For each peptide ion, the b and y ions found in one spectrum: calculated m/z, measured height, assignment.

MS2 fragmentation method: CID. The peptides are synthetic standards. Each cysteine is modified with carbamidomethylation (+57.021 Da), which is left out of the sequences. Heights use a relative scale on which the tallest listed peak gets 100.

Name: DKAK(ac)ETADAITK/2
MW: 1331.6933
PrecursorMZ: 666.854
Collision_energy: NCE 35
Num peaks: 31
244.129 10 b2
248.160 36 y2
309.676 1 y6 2+
315.166 13 b3
358.185 1 b6 2+
360.200 1 y7 2+
361.245 12 y3
393.703 2 b7 2+
424.722 3 y8 2+
432.282 62 y4
451.217 6 b8 2+
485.272 35 b4
486.735 14 b9 2+
509.774 7 y9 2+
543.277 8 b10 2+
545.293 13 y10 2+
547.309 13 y5
593.801 30 b11 2+
609.340 87 y11 2+
614.314 31 b5
618.346 27 y6
715.362 12 b6
719.393 52 y7
786.399 18 b7
848.436 82 y8
901.426 71 b8
972.463 29 b9
1018.542 71 y9
1085.547 83 b10
1089.579 100 y10
1186.595 52 b11

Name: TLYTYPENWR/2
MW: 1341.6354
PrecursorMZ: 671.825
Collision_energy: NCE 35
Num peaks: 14
215.139 7 b2
361.198 4 y2
378.202 9 b3
432.704 4 y6 2+
479.250 18 b4
564.759 54 y8 2+
642.313 37 b5
701.337 100 y5
739.366 1 b6
864.400 22 y6
868.409 2 b7
965.448 27 y7
982.452 1 b8
1128.511 37 y8

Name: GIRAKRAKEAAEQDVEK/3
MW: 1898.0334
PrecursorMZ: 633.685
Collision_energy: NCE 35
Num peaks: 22
276.155 4 y2
327.214 1 b3
341.727 2 b6 2+
375.224 10 y3
441.293 5 b8 2+
490.251 2 y4
505.815 4 b9 2+
509.738 3 y9 2+
526.346 4 b5
573.786 1 y10 2+
576.852 3 b11 2+
618.309 3 y5
641.373 8 b12 2+
705.402 6 b13 2+
747.352 1 y6
762.916 100 b14 2+
786.921 4 y14 2+
812.450 36 b15 2+
818.389 2 y7
876.971 75 b16 2+
889.426 4 y8
1018.469 1 y9

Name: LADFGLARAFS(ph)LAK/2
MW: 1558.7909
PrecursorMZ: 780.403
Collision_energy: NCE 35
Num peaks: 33
218.150 1 y2
300.155 13 b3
331.234 21 y3
422.737 2 b8 2+
436.723 1 y7 2+
447.224 3 b4
458.256 2 b9 2+
472.242 3 y8 2+
498.232 17 y4
504.245 11 b5
528.784 5 y9 2+
557.294 6 y10 2+
615.289 7 b11 2+
617.329 19 b6
630.829 100 y11 2+
645.301 18 y5
671.831 7 b12 2+
688.366 73 b7
707.350 5 b13 2+
716.338 40 y6
723.861 14 y13 2+
844.468 44 b8
872.439 11 y7
915.505 36 b9
943.476 14 y8
1056.560 5 y9
1062.573 65 b10
1113.582 10 y10
1229.571 3 b11
1260.650 3 y11
1342.656 2 b12
1375.677 1 y12
1413.693 32 b13

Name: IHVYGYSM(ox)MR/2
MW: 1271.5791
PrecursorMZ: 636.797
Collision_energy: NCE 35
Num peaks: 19
251.150 56 b2
350.219 59 b3
352.149 2 y5 2+
453.195 2 y3
462.191 14 y7 2+
484.221 1 b8 2+
511.725 1 y8 2+
513.282 14 b4
540.227 14 y4
549.741 4 b9 2+
570.303 12 b5
580.255 55 y9 2+
703.290 8 y5
733.367 9 b6
760.312 32 y6
820.399 1 b7
923.375 84 y7
1022.443 100 y8
1098.475 4 b9

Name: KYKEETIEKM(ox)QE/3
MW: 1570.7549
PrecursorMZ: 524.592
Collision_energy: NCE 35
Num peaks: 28
148.060 2 y1
210.634 1 b3 2+
275.155 2 b4 2+
276.119 4 y2
292.166 5 b2
339.676 3 b5 2+
340.650 3 y5 2+
390.200 4 b6 2+
397.192 10 y6 2+
420.261 6 b3
423.154 16 y3
446.742 22 b7 2+
447.715 6 y7 2+
511.264 19 b8 2+
549.303 3 b4
551.249 18 y4
575.311 10 b9 2+
640.806 13 y10 2+
648.829 15 b10 2+
678.346 10 b5
680.292 58 y5
712.858 79 b11 2+
722.337 100 y11 2+
779.393 6 b6
793.376 12 y6
892.477 3 b7
894.424 4 y7
1021.520 1 b8